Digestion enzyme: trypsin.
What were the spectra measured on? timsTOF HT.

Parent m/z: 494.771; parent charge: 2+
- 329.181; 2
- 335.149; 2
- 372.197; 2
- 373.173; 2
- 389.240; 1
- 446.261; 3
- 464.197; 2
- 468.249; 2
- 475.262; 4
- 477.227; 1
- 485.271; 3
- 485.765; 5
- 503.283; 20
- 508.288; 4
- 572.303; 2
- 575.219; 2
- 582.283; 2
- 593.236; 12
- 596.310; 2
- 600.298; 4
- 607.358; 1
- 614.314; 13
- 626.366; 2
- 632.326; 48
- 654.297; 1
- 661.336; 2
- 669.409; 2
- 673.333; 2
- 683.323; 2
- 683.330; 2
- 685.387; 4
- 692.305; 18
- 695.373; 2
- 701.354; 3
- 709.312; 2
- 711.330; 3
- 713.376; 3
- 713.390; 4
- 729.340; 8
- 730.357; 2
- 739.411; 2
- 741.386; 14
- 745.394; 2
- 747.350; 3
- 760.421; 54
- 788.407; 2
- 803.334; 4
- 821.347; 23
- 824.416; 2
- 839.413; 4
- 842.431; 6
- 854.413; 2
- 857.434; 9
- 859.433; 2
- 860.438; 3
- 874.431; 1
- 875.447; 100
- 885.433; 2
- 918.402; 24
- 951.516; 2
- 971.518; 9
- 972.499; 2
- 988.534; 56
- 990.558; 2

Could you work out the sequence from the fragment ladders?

The precursor m/z of 494.771 at charge 2+ translates to a neutral mass of 987.527 Da.

The y ladder begins at 19.018 (water plus a proton) and is read from the C-terminus:
y? 389.240: +370.222 = a gap, left open
y? 446.261: +57.021 = G
y? 503.283: +57.022 = G
y? 632.326: +129.043 = E
y? 760.421: +128.095 = K
y? 875.447: +115.026 = D
Step from the last y ion to MH+: 113.09 = L/I

Here is the b series, read from the N-terminus and starting from a proton (1.007):
b? 600.298: +599.291 = a gap, left open
b? 713.390: +113.092 = L/I
b? 842.431: +129.041 = E
From the last b ion to the whole peptide (MH+, less water): 128.09 = K

Peptide: IDKEGGLEK | calculated mass: 987.524 Da. The masses do not tell L from I, so that choice is not read from the ladders.

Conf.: 99%
Assigned peaks: 372.197 is y7-NH3++ | 373.173 is internal DKE | 389.240 is y3 | 446.261 is y4 | 468.249 is b4-H2O | 485.271 is y5-H2O | 485.765 is precursor-H2O++ | 503.283 is y5 | 572.303 is a6 | 600.298 is b6 | 614.314 is y6-H2O | 632.326 is y6 | 685.387 is a7 | 695.373 is b7-H2O | 713.390 is b7 | 760.421 is y7 | 824.416 is b8-H2O | 842.431 is b8 | 857.434 is y8-H2O | 875.447 is y8 | 988.534 is precursor